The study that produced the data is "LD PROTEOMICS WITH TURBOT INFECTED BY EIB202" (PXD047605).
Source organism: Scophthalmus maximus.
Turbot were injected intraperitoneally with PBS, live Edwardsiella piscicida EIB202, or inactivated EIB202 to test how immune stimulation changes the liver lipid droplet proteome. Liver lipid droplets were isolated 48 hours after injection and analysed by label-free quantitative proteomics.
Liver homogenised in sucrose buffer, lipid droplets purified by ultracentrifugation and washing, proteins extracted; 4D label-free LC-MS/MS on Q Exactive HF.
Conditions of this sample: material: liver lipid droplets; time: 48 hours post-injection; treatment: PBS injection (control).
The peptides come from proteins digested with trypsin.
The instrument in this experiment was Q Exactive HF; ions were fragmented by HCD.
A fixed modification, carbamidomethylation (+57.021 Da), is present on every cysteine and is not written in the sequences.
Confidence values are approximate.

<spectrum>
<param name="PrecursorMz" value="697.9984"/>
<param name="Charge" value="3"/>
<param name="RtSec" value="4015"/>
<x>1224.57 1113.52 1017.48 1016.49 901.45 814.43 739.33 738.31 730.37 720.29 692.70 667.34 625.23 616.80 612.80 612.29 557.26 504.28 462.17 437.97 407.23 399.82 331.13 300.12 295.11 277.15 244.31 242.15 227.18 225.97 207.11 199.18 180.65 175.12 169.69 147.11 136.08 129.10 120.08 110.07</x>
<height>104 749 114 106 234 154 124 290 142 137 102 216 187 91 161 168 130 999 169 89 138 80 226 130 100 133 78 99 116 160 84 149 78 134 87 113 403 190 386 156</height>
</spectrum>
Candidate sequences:
1. DSQMYLIQPDSFYPPYK | confident
Modified residues: none; Elemental formula: C98H138N20O29S; Calculated monoisotopic mass: 2090.9659 Da; Mass error: +3.6 ppm; Matched intensity: 74%; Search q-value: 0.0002; Neutral mass: 2090.973 Da
Marked peaks: y1 = 147.11, y3 = 407.23, y4 = 504.28, y5 = 667.34, y7 = 901.45, y9 = 1113.52, y9++ = 557.26, b3 = 331.13, b4 = 462.17, b5 = 625.23, b6 = 738.31, y1-H2O = 129.10, y10-NH3 = 1224.57, y10-H2O++ = 612.29, b6-H2O = 720.29, LI-CO internal = 199.18, LI internal = 227.18, IQ internal = 242.15, YL internal = 277.15, MY internal = 295.11, PDS internal = 300.12, immonium F = 120.08, immonium Y = 136.08